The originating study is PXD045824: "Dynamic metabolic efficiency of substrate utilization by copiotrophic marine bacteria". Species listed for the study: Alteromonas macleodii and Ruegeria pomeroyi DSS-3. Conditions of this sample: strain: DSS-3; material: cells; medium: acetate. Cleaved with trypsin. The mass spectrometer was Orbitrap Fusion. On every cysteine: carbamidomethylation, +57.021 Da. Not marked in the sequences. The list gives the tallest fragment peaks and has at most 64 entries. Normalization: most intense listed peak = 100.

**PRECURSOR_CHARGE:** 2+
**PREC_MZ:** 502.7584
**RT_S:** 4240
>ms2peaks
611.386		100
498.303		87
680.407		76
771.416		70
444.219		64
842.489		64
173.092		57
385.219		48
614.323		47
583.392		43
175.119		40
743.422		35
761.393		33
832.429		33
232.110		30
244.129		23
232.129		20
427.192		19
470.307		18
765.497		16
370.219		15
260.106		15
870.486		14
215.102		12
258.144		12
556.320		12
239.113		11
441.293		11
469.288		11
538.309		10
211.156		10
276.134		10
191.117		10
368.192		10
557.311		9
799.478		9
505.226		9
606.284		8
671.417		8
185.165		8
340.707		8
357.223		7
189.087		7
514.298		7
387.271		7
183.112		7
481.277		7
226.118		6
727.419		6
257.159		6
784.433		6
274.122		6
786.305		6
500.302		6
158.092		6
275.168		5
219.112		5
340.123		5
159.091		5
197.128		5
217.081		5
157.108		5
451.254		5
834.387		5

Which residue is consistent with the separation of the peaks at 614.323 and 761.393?
Gap 147.070: phenylalanine (F), residue mass 147.068.

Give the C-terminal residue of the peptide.
Residue: arginine (R).

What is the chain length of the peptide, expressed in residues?
A total of 10 residues.

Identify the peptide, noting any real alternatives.
TAAFGIPGDR
Assignment confidence: 90%
Competing matches: none close

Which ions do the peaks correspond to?
y1-H2O (157.108); y1-NH3 (158.092); b2 (173.092); y1 (175.119); b3-H2O (226.118); b3 (244.129); internal AFG (276.134); y4-NH3 (427.192); y4 (444.219); y6 (614.323); y7 (761.393); y8 (832.429)
Apparently also in the isolation window: RVEIICVN (2+), giving y2 (232.129); b3 (385.219); b4 (498.303); b5 (611.386); b6 (771.416); b7 (870.486)